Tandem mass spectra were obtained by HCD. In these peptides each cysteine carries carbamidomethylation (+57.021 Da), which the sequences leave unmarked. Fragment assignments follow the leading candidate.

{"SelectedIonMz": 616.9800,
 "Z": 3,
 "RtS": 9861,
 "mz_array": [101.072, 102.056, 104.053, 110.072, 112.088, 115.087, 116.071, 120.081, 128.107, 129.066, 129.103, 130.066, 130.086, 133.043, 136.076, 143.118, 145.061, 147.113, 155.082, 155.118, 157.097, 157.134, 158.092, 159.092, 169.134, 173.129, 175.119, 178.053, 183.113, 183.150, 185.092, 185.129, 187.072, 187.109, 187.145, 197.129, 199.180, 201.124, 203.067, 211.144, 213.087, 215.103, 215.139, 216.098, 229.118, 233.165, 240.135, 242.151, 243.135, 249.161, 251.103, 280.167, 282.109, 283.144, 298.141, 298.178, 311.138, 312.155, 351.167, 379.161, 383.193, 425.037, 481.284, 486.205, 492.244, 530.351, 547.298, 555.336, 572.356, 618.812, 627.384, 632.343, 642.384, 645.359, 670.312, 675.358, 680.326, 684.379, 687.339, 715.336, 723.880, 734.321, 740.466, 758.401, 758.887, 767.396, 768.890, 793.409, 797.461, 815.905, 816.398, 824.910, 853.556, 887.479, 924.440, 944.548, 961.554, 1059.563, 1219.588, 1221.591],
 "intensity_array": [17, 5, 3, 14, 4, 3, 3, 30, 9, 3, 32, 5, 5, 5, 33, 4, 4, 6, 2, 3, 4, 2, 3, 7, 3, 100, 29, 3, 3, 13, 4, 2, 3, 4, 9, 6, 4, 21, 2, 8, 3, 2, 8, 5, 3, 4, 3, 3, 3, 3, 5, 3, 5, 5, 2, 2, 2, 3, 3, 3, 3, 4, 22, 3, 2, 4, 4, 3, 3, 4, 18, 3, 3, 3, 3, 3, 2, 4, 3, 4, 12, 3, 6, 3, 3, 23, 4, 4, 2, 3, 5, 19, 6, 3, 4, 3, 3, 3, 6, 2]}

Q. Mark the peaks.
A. 175.119 is y1 +R | 961.554 is y7 | 481.284 is y7^2+ | 618.812 is y9^2+ +CD | 675.358 is y10^2+ +I | 723.880 is y11^2+ +P | 767.396 is y12^2+ +S | 824.910 is y13^2+ +D | 201.124 is b2 +TV | 158.092 is y1-NH3 | 555.336 is y4-NH3 | 684.379 is y5-NH3 | 797.461 is y6-NH3 | 1059.563 is y8-NH3 | 1219.588 is y9-NH3 | 758.887 is y12-NH3^2+ | 815.905 is y13-H2O^2+ | 816.398 is y13-NH3^2+ | 183.113 is b2-H2O | 298.141 is b3-H2O | 173.129 is a2 | 157.097 is int(SP-CO) | 183.150 is int(PI-CO) | 185.092 is int(SP) | 187.109 is int(VD-CO) | 203.067 is int(DS) | 211.144 is int(PI) | 215.103 is int(VD) | 215.139 is int(LE-CO) | 242.151 is int(LQ) | 243.135 is int(LE) | 280.167 is int(SPI-H2O) | 298.178 is int(SPI) | 486.205 is int(PICD) | 101.072 is immonium Q | 102.056 is immonium E | 112.088 is immonium R-NH3 | 120.081 is immonium F | 133.043 is immonium C(cam)

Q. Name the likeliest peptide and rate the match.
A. TVDSPICDFLELQRR
Estimated confidence: 0.99

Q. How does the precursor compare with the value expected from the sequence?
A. The error is -1.0 ppm, given a calculated m/z of 616.9806.

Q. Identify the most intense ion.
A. m/z: 173.129 | Ion: a2 | Description: the first 2 residues (TV), charge 1+, minus CO

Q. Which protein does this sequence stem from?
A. Cell cycle and apoptosis regulator protein 2 (CCAR2, Q8N163), residues 232 to 246.

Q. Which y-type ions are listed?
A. y1, y7, y9, y10, y11, y12 and y13.